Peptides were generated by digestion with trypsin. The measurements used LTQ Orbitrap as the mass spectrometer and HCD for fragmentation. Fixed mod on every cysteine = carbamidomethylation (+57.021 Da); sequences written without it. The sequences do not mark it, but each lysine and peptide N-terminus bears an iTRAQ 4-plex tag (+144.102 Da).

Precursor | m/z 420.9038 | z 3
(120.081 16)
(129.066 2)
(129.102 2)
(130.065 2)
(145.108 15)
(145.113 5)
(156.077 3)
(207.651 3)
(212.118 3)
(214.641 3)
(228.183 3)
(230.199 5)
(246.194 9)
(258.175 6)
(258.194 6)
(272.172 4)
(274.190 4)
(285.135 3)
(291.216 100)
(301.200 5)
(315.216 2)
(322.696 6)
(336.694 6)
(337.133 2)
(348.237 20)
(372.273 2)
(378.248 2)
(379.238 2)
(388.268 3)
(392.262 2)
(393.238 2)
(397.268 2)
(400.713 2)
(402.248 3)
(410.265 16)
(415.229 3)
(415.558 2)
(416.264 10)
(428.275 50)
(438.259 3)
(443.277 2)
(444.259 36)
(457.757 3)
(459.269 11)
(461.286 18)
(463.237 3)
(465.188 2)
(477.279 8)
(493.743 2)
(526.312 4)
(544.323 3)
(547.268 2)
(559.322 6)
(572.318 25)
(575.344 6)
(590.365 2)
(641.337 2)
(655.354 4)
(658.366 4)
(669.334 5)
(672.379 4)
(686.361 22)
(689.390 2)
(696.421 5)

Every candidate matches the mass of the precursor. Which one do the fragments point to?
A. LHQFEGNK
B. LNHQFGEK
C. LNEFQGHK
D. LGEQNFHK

D
The number of matched b and y ions is 2 for A, 3 for B, 4 for C and 10 for D.

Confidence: 0.99
Fragment ions: 291.216 y1 | 428.275 y2 | 444.259 b3 | 572.318 b4 | 686.361 b5 | 120.081 imm F | 410.265 y2-H2O | 416.264 a3 | 258.194 b1 | 575.344 y3 | 230.199 a1 | 669.334 b5-NH3 | 274.190 y1-NH3 | 658.366 a5 | 544.323 a4 | 415.229 precursor-NH3+++ | 285.135 FH internal | 214.641 y2++ | 400.713 y5-NH3++ | 689.390 y4 | 493.743 y7-NH3++ | 315.216 b2